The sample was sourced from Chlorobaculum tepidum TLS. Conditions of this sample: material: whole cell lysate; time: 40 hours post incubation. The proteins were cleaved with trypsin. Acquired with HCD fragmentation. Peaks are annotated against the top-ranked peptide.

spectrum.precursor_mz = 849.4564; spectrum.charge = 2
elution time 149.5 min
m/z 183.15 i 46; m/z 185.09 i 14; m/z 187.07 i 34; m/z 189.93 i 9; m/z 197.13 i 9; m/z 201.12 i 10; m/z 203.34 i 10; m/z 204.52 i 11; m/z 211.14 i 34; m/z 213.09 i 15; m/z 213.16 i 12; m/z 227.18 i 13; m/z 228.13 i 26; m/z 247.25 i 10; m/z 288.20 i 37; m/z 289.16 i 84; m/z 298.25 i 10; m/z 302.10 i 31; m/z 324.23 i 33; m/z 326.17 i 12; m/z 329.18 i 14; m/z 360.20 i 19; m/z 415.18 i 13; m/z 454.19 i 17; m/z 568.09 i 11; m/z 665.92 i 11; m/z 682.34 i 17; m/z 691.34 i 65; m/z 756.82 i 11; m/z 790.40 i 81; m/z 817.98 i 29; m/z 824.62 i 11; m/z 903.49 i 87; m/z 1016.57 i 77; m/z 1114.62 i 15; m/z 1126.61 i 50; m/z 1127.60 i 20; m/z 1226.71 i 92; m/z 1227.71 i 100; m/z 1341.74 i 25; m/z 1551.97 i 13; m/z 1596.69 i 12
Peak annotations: 289.16 y2+; 691.34 y6+; 790.40 y7+; 903.49 y8+; 1016.57 y9+; 1226.71 y11+; 1341.74 y12+; 228.13 b3+; 682.34 b7+; 454.19 b5-H2O+; 183.15 int(PI-CO); 185.09 int(DP-CO); 187.07 int(GE); 201.12 int(SL); 211.14 int(PI); 213.09 int(DP); 213.16 int(IV); 227.18 int(II); 302.10 int(GED); 324.23 int(PII); 326.17 int(DPI); 415.18 int(IGED); 1227.71 y11+ isotope
ID: GIGEDPIIIVSLSDNR
Conf.: 0.99
Modified residues: none
Theoretical neutral mass: 1696.8996 Da
Bond coverage: 8 of 15
Protein match: DNA-directed DNA polymerase (CT2284, Q8KA84)
Precursor neutral mass: 1696.898 Da